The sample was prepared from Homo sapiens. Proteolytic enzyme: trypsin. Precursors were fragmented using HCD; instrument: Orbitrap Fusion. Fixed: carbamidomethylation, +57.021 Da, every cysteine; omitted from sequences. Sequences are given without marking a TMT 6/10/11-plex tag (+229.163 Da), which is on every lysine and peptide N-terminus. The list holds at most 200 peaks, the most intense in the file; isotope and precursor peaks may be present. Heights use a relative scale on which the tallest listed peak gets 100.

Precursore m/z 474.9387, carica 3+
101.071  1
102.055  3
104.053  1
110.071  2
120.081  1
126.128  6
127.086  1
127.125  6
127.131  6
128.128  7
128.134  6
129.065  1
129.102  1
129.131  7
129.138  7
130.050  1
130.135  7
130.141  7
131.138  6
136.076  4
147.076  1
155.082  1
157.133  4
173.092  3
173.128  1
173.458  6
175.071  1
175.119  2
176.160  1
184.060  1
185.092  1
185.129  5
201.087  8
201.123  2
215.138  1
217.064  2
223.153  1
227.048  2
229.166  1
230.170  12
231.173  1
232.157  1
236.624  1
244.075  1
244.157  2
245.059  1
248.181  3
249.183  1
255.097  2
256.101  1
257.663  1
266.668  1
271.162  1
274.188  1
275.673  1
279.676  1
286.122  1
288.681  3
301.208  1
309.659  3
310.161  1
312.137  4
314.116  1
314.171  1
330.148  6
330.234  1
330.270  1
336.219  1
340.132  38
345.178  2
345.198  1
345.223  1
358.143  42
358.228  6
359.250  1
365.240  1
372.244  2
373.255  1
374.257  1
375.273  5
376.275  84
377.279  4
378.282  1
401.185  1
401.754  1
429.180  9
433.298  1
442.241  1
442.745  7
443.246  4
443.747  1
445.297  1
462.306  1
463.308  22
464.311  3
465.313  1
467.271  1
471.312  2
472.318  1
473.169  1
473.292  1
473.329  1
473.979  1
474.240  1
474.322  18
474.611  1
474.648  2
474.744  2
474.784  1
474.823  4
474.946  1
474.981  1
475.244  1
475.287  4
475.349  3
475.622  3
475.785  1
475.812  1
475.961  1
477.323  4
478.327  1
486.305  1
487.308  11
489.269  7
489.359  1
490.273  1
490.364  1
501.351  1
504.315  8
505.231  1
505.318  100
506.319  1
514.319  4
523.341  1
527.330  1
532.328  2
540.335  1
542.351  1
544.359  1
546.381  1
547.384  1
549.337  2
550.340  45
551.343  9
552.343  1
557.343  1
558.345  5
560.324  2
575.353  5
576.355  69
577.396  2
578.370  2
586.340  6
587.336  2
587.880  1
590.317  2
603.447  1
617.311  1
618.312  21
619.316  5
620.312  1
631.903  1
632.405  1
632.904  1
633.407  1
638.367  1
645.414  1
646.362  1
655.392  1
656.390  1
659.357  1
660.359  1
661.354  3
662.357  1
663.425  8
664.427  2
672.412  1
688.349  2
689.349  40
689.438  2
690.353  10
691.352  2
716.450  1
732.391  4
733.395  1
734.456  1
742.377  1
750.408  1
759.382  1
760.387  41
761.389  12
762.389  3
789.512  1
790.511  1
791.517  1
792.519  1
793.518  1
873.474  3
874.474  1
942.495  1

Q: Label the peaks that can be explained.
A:
376.275,y1+
463.308,y2+
232.157,y2++
550.340,y3+
275.673,y3++
663.425,y4+
734.456,y5+
358.228,b1+
489.269,b2+
618.312,b3+
689.349,b4+
760.387,b5+
873.474,b6+
359.250,y1-NH3+
445.297,y2-H2O+
223.153,y2-H2O++
532.328,y3-H2O+
266.668,y3-H2O++
645.414,y4-H2O+
716.450,y5-H2O+
742.377,b5-H2O+
942.495,b7-H2O+
330.234,a1+
590.317,a3+
661.354,a4+
732.391,a5+
101.071,immonium Q
102.055,immonium E
104.053,immonium M
230.170,whole tag
126.128,tag reporter
127.125,tag reporter
127.131,tag reporter
128.128,tag reporter
128.134,tag reporter
129.131,tag reporter
129.138,tag reporter
130.135,tag reporter
130.141,tag reporter
131.138,tag reporter
231.173,whole tag isotope
377.279,y1+ isotope
378.282,y1+ 2nd isotope
464.311,y2+ isotope
465.313,y2+ 2nd isotope
490.273,b2+ isotope
551.343,y3+ isotope
552.343,y3+ 2nd isotope
619.316,b3+ isotope
662.357,a4+ isotope
664.427,y4+ isotope
690.353,b4+ isotope
691.352,b4+ 2nd isotope
733.395,a5+ isotope
761.389,b5+ isotope
762.389,b5+ 2nd isotope
874.474,b6+ isotope

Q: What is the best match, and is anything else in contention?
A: QMEAALSSK
Chance of being right: 99%

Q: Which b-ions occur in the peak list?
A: b1, b2, b3, b4, b5 and b6.

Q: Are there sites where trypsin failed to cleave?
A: The peptide contains none.

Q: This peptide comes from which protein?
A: Mitochondrial peptide methionine sulfoxide reductase (MSRA, Q9UJ68), residues 168 to 176.